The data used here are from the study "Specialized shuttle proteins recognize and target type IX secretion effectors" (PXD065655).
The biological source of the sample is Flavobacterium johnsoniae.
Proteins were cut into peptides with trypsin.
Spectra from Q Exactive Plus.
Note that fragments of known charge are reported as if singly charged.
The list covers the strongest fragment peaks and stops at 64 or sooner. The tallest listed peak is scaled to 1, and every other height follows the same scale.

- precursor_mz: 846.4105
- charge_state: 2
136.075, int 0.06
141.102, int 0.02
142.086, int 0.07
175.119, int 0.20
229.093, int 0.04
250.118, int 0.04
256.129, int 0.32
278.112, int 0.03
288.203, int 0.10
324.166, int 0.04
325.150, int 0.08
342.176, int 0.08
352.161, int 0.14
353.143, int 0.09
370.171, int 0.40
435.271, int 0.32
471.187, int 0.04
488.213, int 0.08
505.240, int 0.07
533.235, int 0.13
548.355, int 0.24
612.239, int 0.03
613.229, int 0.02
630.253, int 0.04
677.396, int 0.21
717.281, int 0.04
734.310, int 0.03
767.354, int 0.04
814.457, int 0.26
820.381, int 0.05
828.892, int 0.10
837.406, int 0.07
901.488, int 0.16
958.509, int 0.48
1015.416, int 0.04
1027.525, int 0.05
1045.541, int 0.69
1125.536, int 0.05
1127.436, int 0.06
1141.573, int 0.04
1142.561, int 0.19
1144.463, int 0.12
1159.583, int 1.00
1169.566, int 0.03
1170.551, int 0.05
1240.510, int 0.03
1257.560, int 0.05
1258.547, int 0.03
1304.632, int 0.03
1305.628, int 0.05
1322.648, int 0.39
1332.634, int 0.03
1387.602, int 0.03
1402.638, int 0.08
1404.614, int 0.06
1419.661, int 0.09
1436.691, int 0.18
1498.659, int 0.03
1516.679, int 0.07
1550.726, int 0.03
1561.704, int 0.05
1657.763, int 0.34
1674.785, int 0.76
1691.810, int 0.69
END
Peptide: [+27.9949]-LNNYNSGSHEIFLR (70%)
Precursor neutral mass: 1690.806 Da
Fragment ions: 136.075 is imm Y | 142.086 is b1 | 175.119 is y1 | 229.093 is int. NN | 250.118 is int. NY-CO | 256.129 is b2 | 278.112 is int. NY | 288.203 is y2 | 342.176 is a3 | 352.161 is b3-H2O | 353.143 is b3-NH3 | 370.171 is b3 | 435.271 is y3 | 505.240 is a4 | 533.235 is b4 | 548.355 is y4 | 630.253 is b5-NH3 | 677.396 is y5 | 717.281 is b6-NH3 | 734.310 is b6 | 767.354 is y13-NH3²⁺ | 814.457 is y6 | 837.406 is prec-H2O²⁺ | 901.488 is y7 | 958.509 is y8 | 1015.416 is b9 | 1027.525 is y9-H2O | 1045.541 is y9 | 1127.436 is b10-NH3 | 1141.573 is y10-H2O | 1142.561 is y10-NH3 | 1144.463 is b10 | 1159.583 is y10 | 1240.510 is b11-NH3 | 1304.632 is y11-H2O | 1305.628 is y11-NH3 | 1322.648 is y11 | 1387.602 is b12-NH3 | 1404.614 is b12 | 1419.661 is y12-NH3 | 1436.691 is y12 | 1550.726 is y13 | 1691.810 is prec